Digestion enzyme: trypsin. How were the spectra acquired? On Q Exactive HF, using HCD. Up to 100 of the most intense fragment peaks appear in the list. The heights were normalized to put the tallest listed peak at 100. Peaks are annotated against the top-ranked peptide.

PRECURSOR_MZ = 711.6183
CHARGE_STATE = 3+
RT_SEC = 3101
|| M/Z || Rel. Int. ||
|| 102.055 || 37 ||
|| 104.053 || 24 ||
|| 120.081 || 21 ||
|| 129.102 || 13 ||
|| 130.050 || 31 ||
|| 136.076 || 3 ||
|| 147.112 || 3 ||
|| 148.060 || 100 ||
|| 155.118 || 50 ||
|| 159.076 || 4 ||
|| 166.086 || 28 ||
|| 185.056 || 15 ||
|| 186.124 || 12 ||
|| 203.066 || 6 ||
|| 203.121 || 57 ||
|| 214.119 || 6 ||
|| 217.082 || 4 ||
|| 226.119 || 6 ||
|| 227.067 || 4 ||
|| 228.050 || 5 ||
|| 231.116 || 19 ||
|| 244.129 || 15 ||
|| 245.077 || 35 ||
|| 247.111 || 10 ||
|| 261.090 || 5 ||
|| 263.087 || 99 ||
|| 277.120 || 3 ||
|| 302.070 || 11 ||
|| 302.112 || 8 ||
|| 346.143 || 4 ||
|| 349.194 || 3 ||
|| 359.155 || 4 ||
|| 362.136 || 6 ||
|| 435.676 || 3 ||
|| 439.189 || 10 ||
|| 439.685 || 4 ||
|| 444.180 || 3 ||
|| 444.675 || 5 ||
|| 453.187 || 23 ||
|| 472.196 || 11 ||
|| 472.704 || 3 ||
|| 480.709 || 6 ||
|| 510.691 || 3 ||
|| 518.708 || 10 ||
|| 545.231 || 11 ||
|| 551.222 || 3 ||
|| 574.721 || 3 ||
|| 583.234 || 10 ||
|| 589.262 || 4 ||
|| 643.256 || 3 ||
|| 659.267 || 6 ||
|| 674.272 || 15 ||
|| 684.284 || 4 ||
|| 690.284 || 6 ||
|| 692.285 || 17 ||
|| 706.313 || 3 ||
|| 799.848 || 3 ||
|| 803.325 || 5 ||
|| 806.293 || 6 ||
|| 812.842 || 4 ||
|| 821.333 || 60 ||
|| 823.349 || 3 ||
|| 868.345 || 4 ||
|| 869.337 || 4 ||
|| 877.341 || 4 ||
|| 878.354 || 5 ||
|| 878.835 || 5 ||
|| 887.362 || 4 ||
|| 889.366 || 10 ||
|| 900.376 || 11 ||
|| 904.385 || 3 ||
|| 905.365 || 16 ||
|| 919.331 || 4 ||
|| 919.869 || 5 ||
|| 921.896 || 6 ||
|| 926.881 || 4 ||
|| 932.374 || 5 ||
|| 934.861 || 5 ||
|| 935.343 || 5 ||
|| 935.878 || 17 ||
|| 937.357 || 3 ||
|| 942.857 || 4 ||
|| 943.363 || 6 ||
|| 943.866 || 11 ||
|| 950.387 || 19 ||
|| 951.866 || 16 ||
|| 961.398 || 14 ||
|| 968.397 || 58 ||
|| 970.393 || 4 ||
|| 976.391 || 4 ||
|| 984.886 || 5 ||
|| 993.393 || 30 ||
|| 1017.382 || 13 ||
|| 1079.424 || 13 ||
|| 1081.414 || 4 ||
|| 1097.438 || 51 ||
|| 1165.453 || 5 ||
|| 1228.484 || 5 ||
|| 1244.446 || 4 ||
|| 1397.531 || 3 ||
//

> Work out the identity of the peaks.
m/z 148.060: y1 +E
m/z 263.087: y2 +D
m/z 692.285: y6
m/z 821.333: y7 +E
m/z 968.397: y8 +F
m/z 1097.438: y9 +E
m/z 1228.484: y10 +M
m/z 943.866: y16++
m/z 1017.382: y17++ +M(+15.99)
m/z 247.111: b2 +VM(+15.99)
m/z 362.136: b3 +D
m/z 905.365: b8
m/z 453.187: b8++
m/z 518.708: b9++ +M
m/z 1165.453: b10 +E
m/z 583.234: b10++
m/z 900.376: b15++
m/z 935.878: b16++ +A
m/z 993.393: b17++ +D
m/z 130.050: y1-H2O
m/z 245.077: y2-H2O
m/z 674.272: y6-H2O
m/z 803.325: y7-H2O
m/z 950.387: y8-H2O
m/z 1079.424: y9-H2O
m/z 877.341: y15-H2O++
m/z 934.861: y16-H2O++
m/z 935.343: y16-NH3++
m/z 887.362: b8-H2O
m/z 444.180: b8-H2O++
m/z 444.675: b8-NH3++
m/z 574.721: b10-NH3++
m/z 926.881: b16-H2O++
m/z 984.886: b17-NH3++
m/z 690.284: precursor-CH4SO+++
m/z 159.076: SA internal
m/z 185.056: DS-H2O internal
m/z 203.066: DS internal
m/z 244.129: DK internal
m/z 261.090: EM internal
m/z 277.120: EF internal
m/z 359.155: DKD internal
m/z 102.055: E immonium
m/z 104.053: M immonium
m/z 120.081: F immonium

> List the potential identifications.
VM(+15.99)DKDGNEMEFERDSADE
Conf.: 95%

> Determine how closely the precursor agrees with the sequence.
The error is +1.0 ppm, given a calculated m/z of 711.6176.

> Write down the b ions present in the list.
b2, b3, b8, b9, b10, b15, b16 and b17.

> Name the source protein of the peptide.
Exodeoxyribonuclease 7 small subunit (xseB, A0A3S6QPF1, Liquorilactobacillus hordei), residues 59 to 76.

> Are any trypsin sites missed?
The chain stayed uncut after K4 and R13, which makes 2.